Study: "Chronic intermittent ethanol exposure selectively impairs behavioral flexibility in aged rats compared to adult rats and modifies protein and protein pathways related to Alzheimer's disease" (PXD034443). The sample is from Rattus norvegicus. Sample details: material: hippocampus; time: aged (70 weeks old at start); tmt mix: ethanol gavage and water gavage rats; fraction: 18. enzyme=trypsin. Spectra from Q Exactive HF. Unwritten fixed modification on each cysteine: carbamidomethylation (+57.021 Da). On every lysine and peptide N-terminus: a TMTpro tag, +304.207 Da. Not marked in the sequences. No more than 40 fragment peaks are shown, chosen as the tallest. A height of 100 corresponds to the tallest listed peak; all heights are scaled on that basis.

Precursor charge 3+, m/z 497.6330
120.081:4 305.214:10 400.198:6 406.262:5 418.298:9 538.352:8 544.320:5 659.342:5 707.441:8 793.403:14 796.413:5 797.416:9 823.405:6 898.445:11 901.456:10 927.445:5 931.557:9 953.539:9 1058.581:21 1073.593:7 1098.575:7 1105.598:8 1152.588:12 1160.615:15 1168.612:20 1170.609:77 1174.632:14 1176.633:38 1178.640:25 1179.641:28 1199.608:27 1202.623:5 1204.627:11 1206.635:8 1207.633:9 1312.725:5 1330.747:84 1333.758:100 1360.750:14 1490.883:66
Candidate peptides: no peptide assigned
Neutral mass: 1489.877 Da